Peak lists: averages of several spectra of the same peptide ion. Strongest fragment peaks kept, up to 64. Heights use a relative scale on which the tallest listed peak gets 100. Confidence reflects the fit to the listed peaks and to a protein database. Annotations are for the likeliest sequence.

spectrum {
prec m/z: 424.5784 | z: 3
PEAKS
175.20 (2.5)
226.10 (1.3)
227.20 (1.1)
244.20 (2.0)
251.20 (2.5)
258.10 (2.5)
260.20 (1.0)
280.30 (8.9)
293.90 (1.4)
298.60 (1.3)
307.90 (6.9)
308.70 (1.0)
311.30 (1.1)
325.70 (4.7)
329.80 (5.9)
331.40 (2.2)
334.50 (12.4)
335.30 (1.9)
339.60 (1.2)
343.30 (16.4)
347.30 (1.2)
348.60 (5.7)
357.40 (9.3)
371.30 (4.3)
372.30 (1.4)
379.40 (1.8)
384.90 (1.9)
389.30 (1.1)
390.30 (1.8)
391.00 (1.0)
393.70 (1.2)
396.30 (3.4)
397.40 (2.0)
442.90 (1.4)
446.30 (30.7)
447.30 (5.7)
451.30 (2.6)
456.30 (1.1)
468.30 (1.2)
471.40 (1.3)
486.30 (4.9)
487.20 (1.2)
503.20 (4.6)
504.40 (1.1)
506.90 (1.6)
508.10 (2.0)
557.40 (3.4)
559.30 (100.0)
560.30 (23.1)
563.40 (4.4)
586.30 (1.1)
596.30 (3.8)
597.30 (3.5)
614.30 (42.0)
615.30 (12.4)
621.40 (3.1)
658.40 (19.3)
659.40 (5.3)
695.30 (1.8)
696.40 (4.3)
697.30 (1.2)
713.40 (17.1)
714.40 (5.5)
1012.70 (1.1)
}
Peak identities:
ion	m/z
y4+	446.30
y5+	559.30
y5++	280.30
y6+	658.40
y6++	329.80
y8++	451.30
y10++	557.40
b3+	258.10
b4+	371.30
b5+	486.30
b6+	614.30
b6++	307.90
b7+	713.40
b7++	357.40
b11++	563.40
b6-H2O+	596.30
b7-NH3+	696.40
a4+	343.30
b4+ 13C	372.30
y4+ 13C	447.30
b5+ 13C	487.20
y5+ 13C	560.30
b6+ 13C	615.30
y6+ 13C	659.40
b7-NH3+ 13C	697.30
b7+ 13C	714.40
Candidate: TGVLDQVLDALK
Match probability: 99%
Modifications: none; Molecular formula: C56H98N14O19; Bonds covered: 8 of 11; Protein: NADPH-dependent aldehyde reductase YqhD (yqhD, Q46856); Protein positions: 44-55

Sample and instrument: Organism: Escherichia coli. Frag. method: CID. Fragment masses are of low resolution, good to about 0.5 m/z.